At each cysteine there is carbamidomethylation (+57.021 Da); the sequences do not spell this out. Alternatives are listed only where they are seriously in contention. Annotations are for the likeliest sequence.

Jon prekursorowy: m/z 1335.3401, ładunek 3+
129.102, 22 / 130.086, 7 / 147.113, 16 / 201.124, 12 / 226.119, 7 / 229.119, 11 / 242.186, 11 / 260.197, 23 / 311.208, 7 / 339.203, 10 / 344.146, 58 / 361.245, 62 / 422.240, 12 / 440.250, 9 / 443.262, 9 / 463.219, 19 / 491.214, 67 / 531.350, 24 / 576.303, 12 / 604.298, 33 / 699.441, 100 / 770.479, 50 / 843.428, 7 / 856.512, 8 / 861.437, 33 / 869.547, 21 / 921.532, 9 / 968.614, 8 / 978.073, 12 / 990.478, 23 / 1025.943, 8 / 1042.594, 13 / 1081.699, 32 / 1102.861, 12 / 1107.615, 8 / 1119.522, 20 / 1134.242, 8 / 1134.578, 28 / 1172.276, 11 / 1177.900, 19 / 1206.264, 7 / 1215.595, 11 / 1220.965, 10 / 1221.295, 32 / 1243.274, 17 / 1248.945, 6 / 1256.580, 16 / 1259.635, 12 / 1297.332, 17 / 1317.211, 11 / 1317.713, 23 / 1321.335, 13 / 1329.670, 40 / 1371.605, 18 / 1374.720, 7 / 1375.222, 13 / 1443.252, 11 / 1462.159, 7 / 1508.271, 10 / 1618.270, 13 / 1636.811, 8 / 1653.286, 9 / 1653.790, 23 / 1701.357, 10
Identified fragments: 129.10 y1-H2O | 130.09 y1-NH3 | 147.11 y1 | 201.12 a2 | 226.12 PAG internal | 229.12 b2 | 242.19 y2-H2O | 260.20 y2 | 339.20 VAPA internal | 344.15 b3 | 361.25 y3 | 440.25 PAGIT internal | 463.22 a4 | 491.21 b4 | 531.35 y5 | 576.30 a5 | 604.30 b5 | 699.44 y7 | 770.48 y8 | 843.43 b7-H2O | 861.44 b7 | 869.55 y9 | 921.53 y17²⁺ | 968.61 y10 | 978.07 y18²⁺ | 990.48 b8 | 1042.59 y19²⁺ | 1081.70 y11 | 1119.52 b9 | 1220.97 y31³⁺ | 1221.30 y31³⁺+i | 1256.58 b10 | 1317.21 y23²⁺ | 1317.71 y23²⁺+i | 1329.67 prec-NH3³⁺ | 1371.61 b11 | 1374.72 y24²⁺ | 1375.22 y24²⁺+i | 1443.25 y25²⁺ | 1462.16 b23²⁺ | 1636.81 y28²⁺ | 1653.29 b27²⁺ | 1653.79 b27²⁺+i
Peptide call: DIDFLKEEEHDCFLEEIMTKREDLVVAPAGITLK
Estimated confidence: 99%
Close rivals: none
Calculated monoisotopic mass: 4002.9959 Da
Error: +0.7 ppm
Cleavages seen: 22 of 33
Species: Homo sapiens
Order taken from the database: D1-I2, C12-E15, M18-D23, P28-A29, G30-I31

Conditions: The sample analysed here came from Homo sapiens. The sample: clinical group: histologically normal; time: fetal; material: ovary; extract: basic reversed-phase peptide fractionation; method: basic reversed-phase fractionation, LTQ Orbitrap Velos; fraction: 21. The digestion used trypsin. The fragmentation method was HCD.